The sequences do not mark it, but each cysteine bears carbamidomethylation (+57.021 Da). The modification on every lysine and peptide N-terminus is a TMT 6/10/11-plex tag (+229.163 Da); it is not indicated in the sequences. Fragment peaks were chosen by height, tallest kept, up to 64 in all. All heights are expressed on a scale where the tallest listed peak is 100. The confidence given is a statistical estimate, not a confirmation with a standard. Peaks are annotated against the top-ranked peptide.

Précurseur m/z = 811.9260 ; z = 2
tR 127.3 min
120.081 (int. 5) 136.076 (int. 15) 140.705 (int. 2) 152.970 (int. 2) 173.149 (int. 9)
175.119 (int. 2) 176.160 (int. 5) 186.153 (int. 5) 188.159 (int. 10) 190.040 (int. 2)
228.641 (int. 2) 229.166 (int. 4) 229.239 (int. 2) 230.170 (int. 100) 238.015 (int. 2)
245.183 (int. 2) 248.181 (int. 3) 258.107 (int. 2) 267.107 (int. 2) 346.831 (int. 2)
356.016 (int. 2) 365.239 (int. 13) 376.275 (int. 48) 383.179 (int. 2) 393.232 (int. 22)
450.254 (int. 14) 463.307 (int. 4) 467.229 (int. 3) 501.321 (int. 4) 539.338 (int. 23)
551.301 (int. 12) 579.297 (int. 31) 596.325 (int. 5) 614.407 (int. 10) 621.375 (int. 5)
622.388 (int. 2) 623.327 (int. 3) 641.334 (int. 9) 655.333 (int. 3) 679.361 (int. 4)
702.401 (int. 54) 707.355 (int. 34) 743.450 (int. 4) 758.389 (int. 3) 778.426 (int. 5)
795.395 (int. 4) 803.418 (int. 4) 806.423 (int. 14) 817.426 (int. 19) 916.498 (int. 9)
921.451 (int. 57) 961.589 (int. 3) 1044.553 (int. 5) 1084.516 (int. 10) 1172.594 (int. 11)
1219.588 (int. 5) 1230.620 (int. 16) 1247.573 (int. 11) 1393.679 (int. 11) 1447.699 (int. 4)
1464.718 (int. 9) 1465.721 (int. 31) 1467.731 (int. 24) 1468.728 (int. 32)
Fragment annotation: 136.08 [imm(Y)], 230.17 [cleaved tag], 258.11 [int(EQ)], 365.24 [a1], 376.28 [y1], 393.23 [b1], 450.25 [b2], 539.34 [y2], 551.30 [a3], 579.30 [b3], 679.36 [a4], 702.40 [y3], 707.36 [b4], 778.43 [a5], 803.42 [precursor-NH3++], 806.42 [b5], 817.43 [y4], 916.50 [y5], 921.45 [b6], 1044.55 [y6], 1084.52 [b7], 1219.59 [a8], 1230.62 [y8], 1247.57 [b8]
Peptide: YGEQVDYYK (very strong)
Mods: only the fixed ones
Formula: C70[13C]8H113N13[15N]2O22
Monoisotopic mass: 1621.8394 Da
Backbone bonds with an ion: 8 of 8
Organism: Homo sapiens
Specificity: one end was not made by the enzyme
Residues whose order the peaks leave open: none

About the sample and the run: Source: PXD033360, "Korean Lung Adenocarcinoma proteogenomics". The sample was taken from Homo sapiens. The sample: material: lung tissue; clinical group: never-smoker lung adenocarcinoma without EGFR or ALK alteration; extract: tryptic peptides, high-pH reversed-phase fraction, global proteome; fraction: 8. Enzymatic digestion was performed using trypsin. The fragmentation method was HCD, and the measurements were made on Q Exactive.